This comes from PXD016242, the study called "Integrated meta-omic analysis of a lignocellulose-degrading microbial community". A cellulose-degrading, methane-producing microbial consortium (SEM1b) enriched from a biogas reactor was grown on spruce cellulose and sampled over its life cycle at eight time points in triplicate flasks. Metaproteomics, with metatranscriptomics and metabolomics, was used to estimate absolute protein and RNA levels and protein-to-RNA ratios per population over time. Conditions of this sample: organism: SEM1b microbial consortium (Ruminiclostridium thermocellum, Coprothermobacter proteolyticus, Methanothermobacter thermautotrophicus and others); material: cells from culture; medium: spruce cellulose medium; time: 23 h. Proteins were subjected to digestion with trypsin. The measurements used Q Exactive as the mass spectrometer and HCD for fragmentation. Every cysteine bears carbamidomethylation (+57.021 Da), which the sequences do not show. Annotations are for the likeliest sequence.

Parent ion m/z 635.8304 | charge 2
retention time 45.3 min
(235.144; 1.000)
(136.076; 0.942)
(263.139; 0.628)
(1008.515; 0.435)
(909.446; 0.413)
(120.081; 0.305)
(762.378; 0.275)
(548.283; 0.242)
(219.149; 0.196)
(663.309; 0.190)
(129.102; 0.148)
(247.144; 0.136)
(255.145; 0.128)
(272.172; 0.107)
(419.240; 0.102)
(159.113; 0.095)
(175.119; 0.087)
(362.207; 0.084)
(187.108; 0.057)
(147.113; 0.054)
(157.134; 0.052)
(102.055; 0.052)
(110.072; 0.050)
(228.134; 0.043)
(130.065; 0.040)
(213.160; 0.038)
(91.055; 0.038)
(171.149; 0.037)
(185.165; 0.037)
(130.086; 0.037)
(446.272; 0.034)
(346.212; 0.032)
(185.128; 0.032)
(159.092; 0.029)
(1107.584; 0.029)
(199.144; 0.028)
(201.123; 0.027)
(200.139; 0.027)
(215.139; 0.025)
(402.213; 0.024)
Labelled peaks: 175.119 = y1, 272.172 = y2, 419.240 = y3, 548.283 = y4, 663.309 = y5, 762.378 = y6, 909.446 = y7, 1008.515 = y8, 1107.584 = y9, 263.139 = b2, 362.207 = b3, 255.145 = y2-NH3, 402.213 = y3-NH3, 235.144 = a2, 171.149 = int VV-CO, 199.144 = int VV, 219.149 = int VF-CO, 247.144 = int VF, 346.212 = int VVF, 102.055 = Imm-E, 120.081 = Imm-F, 136.076 = Imm-Y
Putative peptide: YVVFVDEFPR
Est. probability: 99%
PTMs: none | Monoisotopic mass: 1269.6394 Da | Precursor error: +5.4 ppm | Explained intensity: 86% | Bonds covered: 9 of 9 | Protein match: AMP-dependent synthetase and ligase (Cthe_0133, A3DBP5) | Residues: 471-480 | Species: Acetivibrio thermocellus | Precursor neutral mass: 1269.646 Da | Residues the ladder does not order: none